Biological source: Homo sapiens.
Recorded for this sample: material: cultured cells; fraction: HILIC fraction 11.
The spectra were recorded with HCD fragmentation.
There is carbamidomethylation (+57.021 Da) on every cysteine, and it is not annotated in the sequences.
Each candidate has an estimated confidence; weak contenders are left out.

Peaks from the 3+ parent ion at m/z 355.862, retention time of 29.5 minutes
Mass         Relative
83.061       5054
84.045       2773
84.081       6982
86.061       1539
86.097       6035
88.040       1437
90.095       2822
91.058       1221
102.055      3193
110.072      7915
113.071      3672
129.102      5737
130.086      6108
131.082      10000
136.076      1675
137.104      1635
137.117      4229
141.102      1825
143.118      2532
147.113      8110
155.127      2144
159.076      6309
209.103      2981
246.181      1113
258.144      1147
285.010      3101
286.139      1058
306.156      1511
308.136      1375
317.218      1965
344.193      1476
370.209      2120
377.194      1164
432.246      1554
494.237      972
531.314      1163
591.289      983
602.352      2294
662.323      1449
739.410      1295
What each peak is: 147.113 -> y1, 246.181 -> y2, 317.218 -> y3, 432.246 -> y4, 531.314 -> y5, 602.352 -> y6, 739.410 -> y7, 370.209 -> y7++, 159.076 -> b2, 129.102 -> y1-H2O, 130.086 -> y1-NH3, 131.082 -> a2, 209.103 -> int. AH, 286.139 -> int. AVD, 306.156 -> int. PAH, 377.194 -> int. PAHA, 591.289 -> int. PAHAVD, 84.081 -> K-NH3 immonium, 88.040 -> D immonium, 110.072 -> H immonium
Proposed sequence: ASPAHAVDAVK - 0.99
Modifications: none | Matched intensity: 59% | Source protein: Eukaryotic translation initiation factor 3 subunit B (EIF3B, P55884) | Protein positions: 238-248 | Taxon: Homo sapiens | Residues the ladder does not order: A1-S2, P3-A4